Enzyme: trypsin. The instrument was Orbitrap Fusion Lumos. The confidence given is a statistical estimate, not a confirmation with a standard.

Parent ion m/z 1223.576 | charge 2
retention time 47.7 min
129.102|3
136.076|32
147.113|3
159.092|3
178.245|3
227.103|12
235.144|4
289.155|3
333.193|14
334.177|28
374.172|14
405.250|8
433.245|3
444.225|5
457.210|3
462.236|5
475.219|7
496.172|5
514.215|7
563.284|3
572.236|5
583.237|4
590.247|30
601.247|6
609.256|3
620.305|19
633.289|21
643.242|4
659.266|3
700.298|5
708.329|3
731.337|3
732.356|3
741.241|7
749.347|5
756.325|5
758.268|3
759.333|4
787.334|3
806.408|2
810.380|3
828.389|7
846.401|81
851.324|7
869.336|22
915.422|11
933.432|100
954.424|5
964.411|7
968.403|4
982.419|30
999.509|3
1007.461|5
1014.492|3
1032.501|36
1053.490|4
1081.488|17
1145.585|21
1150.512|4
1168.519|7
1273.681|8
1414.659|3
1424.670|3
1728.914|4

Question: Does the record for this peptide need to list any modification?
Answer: Yes. To be listed: trioxidation on C10.

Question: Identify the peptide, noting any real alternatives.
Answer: LGYVPEFTDC(+47.98)KIVSPEGTEWK (confidence 85%); else anything else (confidence 15%)

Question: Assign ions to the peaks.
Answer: y1-H2O = 129.102, Imm-Y = 136.076, y1 = 147.113, Imm-W = 159.092, int. PE = 227.103, y2 = 333.193, b3 = 334.177, int. PEF = 374.172, a4 = 405.250, b4 = 433.245, y3-H2O = 444.225, y3 = 462.236, int. PEFT = 475.219, int. TDC(+47.98)K = 496.172, int. PEGTE = 514.215, y4 = 563.284, int. PEFTD = 590.247, y5 = 620.305, int. PEGTEW = 700.298, y6-H2O = 731.337, int. PEFTDC(+47.98) = 741.241, y6 = 749.347, b7 = 806.408, y7-H2O = 828.389, y7 = 846.401, y8-H2O = 915.422, y8 = 933.432, y17++ = 1007.461, y9-H2O = 1014.492, y9 = 1032.501, y10 = 1145.585, y11 = 1273.681, b12 = 1414.659, y12 = 1424.670

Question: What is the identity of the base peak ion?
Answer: At m/z 933.432 the ion is y8, which denotes the last 8 residues (SPEGTEWK), charge 1+.

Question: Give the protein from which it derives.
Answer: 50S ribosomal protein L7/L12 (CUB97_02415, A0A2M8MB88), residues 436 to 456; it is shared, with other genes numbering 6.